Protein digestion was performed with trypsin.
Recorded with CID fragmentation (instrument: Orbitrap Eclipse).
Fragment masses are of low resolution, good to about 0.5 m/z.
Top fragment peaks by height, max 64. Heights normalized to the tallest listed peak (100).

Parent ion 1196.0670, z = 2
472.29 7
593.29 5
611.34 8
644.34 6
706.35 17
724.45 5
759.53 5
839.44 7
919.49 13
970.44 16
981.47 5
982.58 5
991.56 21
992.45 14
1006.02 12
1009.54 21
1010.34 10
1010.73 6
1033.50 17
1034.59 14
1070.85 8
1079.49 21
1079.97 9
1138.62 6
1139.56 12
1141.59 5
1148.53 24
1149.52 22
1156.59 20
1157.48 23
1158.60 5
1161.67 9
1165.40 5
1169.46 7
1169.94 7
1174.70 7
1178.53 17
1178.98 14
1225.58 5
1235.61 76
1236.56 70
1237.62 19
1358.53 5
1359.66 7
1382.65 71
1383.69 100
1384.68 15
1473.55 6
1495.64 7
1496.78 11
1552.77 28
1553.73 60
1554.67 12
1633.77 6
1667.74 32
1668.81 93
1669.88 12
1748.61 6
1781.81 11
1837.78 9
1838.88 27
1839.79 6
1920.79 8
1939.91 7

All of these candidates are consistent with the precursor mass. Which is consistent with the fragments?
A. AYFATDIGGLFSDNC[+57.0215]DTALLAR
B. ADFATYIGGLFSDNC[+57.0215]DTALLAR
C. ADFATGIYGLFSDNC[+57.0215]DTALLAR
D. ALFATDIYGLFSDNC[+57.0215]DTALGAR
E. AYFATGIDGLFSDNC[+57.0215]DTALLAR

AYFATGIDGLFSDNC[+57.0215]DTALLAR, labeled E.

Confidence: confident, 99%
Peaks accounted for: y11 at 1235.61, y12 at 1382.65, y11 isotope at 1236.56, y15 at 1667.74, y14 at 1552.77, y10 at 1148.53, b10-H2O at 991.56, b10 at 1009.54, y20 2+ at 1079.49, b11 at 1156.59, y9 at 1033.50, b7-H2O at 706.35, y18 2+ at 970.44, y9 isotope at 1034.59, b10-H2O isotope at 992.45, y8 at 919.49, b11-NH3 at 1139.56, y17 at 1837.78, b6 at 611.34, y4 at 472.29, b8 at 839.44, y13 at 1495.64, b11-H2O at 1138.62, y6 at 644.34, b13 at 1358.53, b6-H2O at 593.29, a10 at 981.47, b12-H2O at 1225.58, b7 at 724.45, y7 at 759.53